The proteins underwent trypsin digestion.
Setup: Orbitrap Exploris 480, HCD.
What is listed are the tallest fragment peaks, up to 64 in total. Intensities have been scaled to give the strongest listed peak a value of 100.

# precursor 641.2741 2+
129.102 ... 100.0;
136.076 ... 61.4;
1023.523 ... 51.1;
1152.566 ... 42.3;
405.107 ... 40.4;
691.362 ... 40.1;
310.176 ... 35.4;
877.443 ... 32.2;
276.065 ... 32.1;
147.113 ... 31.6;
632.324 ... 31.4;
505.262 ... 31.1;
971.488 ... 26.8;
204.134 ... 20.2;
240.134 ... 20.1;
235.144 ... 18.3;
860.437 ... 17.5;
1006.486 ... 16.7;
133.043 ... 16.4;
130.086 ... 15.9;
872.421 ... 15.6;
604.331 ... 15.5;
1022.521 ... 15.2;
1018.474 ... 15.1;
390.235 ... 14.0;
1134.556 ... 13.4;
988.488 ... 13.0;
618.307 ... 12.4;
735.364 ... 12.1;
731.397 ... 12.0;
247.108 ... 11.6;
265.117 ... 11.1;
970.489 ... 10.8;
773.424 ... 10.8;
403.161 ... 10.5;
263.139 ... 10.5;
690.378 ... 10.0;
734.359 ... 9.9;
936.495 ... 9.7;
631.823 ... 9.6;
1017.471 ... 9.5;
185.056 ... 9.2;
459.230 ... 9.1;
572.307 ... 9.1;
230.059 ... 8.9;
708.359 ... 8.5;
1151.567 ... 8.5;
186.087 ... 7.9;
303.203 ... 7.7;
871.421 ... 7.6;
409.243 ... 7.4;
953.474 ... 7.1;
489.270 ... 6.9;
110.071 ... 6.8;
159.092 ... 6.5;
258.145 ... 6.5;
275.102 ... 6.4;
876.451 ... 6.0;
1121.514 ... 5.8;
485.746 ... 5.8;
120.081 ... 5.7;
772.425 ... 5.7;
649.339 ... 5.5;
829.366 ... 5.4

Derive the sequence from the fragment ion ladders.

Precursor m/z = 641.2741, charge = 2+, neutral mass = 1280.534 Da.

y series, reading in from the C-terminus, initial value water plus a proton (19.018):
y1 147.113: +128.095 = K
y2 204.134: +57.021 = G
y3 303.203: +99.069 = V
y4 390.235: +87.032 = S
y5 505.262: +115.027 = maybe D
y6 604.331: +99.069 = V
y7 691.362: +87.031 = S
y8 877.443: +186.081 = W
y9 1006.486: +129.043 = E
y10 1121.514: +115.028 = D
Interval from the last y ion to the full peptide (MH+): 160.03 = C(+57.02)

Reading the b ions from the N-terminus, with a proton (1.007) as the start:
b2 276.065: +275.058 = a gap (could be C(+57.02) + D, in either order)
b3 405.107: +129.042 = E

Sequence with mass gaps: C(cam)DEWSV<115.027>SVGK.

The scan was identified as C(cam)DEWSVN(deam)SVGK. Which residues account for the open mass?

N(deam) weighs 115.027, for the gap of 115.027.
Peptide mass: 1280.534 Da (calculated).

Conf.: 0.99
Ion assignments: y(1) (147.113), y(2) (204.134), y(3) (303.203), y(4) (390.235), y(5) (505.262), y(6) (604.331), y(7) (691.362), y(8) (877.443), y(9) (1006.486), y(10) (1121.514), b(2) (276.065), b(3) (405.107), y(1)-H2O (129.102), y(1)-NH3 (130.086), a(1) (133.043), int. EWS (403.161), imm W (159.092)